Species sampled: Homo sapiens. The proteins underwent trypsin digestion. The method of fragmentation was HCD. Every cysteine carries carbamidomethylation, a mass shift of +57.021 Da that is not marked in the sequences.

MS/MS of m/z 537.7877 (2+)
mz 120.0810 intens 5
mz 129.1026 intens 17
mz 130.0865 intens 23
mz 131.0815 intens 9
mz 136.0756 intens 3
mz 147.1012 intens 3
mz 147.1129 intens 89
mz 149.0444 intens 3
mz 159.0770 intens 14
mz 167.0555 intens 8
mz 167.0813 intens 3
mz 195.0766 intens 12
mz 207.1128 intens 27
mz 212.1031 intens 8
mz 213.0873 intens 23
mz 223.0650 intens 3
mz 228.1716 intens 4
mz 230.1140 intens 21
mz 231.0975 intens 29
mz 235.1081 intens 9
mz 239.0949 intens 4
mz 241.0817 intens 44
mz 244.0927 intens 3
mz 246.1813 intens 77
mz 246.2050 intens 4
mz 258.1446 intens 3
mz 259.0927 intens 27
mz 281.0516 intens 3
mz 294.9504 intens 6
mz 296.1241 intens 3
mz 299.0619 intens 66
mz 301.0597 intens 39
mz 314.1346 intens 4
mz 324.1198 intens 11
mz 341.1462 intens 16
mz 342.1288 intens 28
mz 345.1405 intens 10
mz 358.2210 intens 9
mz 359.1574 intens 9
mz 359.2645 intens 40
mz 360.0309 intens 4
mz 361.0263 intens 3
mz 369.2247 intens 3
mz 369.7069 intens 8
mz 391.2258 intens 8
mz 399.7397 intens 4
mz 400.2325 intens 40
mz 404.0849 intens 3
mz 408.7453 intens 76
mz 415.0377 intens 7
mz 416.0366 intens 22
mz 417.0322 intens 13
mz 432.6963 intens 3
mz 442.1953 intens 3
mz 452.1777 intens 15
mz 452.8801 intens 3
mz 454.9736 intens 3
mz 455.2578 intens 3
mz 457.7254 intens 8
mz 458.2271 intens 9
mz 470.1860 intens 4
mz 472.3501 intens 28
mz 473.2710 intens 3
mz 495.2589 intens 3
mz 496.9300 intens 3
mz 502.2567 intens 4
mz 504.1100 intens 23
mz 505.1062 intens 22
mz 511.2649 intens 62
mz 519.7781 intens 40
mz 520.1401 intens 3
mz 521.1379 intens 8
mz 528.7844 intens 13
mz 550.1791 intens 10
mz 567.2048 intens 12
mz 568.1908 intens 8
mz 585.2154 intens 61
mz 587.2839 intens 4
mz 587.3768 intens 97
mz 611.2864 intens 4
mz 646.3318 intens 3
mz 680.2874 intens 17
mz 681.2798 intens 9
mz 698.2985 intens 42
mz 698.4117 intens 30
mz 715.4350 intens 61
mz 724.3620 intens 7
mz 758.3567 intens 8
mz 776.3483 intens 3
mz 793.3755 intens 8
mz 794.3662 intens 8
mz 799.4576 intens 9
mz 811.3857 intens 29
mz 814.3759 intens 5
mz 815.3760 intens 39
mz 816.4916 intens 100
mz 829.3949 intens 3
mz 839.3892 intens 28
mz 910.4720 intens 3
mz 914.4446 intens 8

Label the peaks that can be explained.
147.1129 = y1 +K; 246.1813 = y2 +V; 359.2645 = y3 +I; 472.3501 = y4 +L; 587.3768 = y5 +D; 715.4350 = y6 +Q; 358.2210 = y6++; 408.7453 = y7++ +T; 473.2710 = y8++ +Q(deam); 259.0927 = b2 +EQ(deam); 829.3949 = b7; 129.1026 = y1-H2O; 130.0865 = y1-NH3; 228.1716 = y2-H2O; 698.4117 = y6-NH3; 799.4576 = y7-NH3; 399.7397 = y7-H2O++; 400.2325 = y7-NH3++; 241.0817 = b2-H2O; 342.1288 = b3-H2O; 470.1860 = b4-H2O; 585.2154 = b5-H2O; 698.2985 = b6-H2O; 811.3857 = b7-H2O; 231.0975 = a2; 528.7844 = prec-H2O++; 212.1031 = internal-TQ-H2O; 230.1140 = internal-TQ; 244.0927 = internal-QD; 341.1462 = internal-Q(deam)TQ-H2O; 345.1405 = internal-TQD; 359.1574 = internal-Q(deam)TQ; 458.2271 = internal-TQDL

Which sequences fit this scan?
1. EQ(deam)TQDLIVK | confident

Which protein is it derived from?
Conserved oligomeric Golgi complex subunit 6 (COG6, Q9Y2V7), residues 127 to 135.

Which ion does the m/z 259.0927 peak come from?
Assignment for m/z 259.0927: b2, i.e. the first 2 residues (EQ), charge 1+.

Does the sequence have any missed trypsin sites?
It has none.